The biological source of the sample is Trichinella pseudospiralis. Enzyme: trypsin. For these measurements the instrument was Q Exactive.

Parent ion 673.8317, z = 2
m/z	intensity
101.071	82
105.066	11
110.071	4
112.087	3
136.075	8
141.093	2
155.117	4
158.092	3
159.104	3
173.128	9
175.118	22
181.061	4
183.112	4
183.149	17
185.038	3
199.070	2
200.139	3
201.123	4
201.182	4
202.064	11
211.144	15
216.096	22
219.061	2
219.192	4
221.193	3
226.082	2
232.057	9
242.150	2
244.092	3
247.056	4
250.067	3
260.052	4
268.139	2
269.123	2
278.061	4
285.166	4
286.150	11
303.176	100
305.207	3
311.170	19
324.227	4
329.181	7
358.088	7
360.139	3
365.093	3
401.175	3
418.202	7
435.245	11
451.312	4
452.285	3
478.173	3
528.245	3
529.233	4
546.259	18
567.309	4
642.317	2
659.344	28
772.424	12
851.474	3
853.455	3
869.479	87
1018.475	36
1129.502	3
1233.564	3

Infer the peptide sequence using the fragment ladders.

Precursor at m/z 673.8317 and 2+, hence neutral mass 1345.649 Da.

With water plus a proton (19.018) as the starting point, the y ladder from the C-terminus reads:
y1 175.118: +156.100 = R
y2 303.176: +128.058 = Q
y3 418.202: +115.026 = D
y4 546.259: +128.057 = Q
y5 659.344: +113.085 = L/I
y6 772.424: +113.080 = L/I
y7 869.479: +97.055 = P
y8 1018.475: +148.996 = C(+45.99)
y10 1233.564: +215.089 = possibly N + T, or Q + S (order not shown)
The whole peptide (MH+) lies 113.09 above the last y ion, matching L/I

b series | from N-terminus | start H+ (1.007):
b2 201.123: +200.116 = possibly L/I + S, or T + V (order not shown)
b3 329.181: +128.058 = Q
b4 478.173: +148.992 = C(+45.99)

Across the two ladders, b 201.123 to the complement of y 1233.564: 87.02 = S

The assignment is LSQC[Methylthio]PLLQDQR, and calculation gives its mass as 1345.648 Da. The steps do not tell L from I, so the letters chosen there are not shown by the ladders.

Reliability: 99%
Identified fragments:
| m/z | ion |
|---|---|
| 101.071 | immonium Q |
| 112.087 | immonium R-NH3 |
| 158.092 | y(1)-NH3 |
| 173.128 | a(2) |
| 175.118 | y(1) |
| 183.112 | b(2)-H2O |
| 183.149 | internal PL-CO |
| 201.123 | b(2) |
| 211.144 | internal PL |
| 216.096 | internal SQ |
| 219.061 | internal C[Methylthio]P-CO |
| 242.150 | internal LQ |
| 244.092 | internal QD |
| 247.056 | internal C[Methylthio]P |
| 250.067 | internal QC[Methylthio]-CO |
| 278.061 | internal QC[Methylthio] |
| 285.166 | y(2)-H2O |
| 286.150 | y(2)-NH3 |
| 303.176 | y(2) |
| 311.170 | b(3)-H2O |
| 324.227 | internal PLL |
| 329.181 | b(3) |
| 360.139 | internal C[Methylthio]PL |
| 365.093 | internal SQC[Methylthio] |
| 401.175 | y(3)-NH3 |
| 418.202 | y(3) |
| 435.245 | y(7)++ |
| 452.285 | internal PLLQ |
| 478.173 | b(4) |
| 528.245 | y(4)-H2O |
| 529.233 | y(4)-NH3 |
| 546.259 | y(4) |
| 567.309 | internal PLLQD |
| 642.317 | y(5)-NH3 |
| 659.344 | y(5) |
| 772.424 | y(6) |
| 851.474 | y(7)-H2O |
| 869.479 | y(7) |
| 1018.475 | y(8) |
| 1129.502 | y(9)-NH3 |
| 1233.564 | y(10) |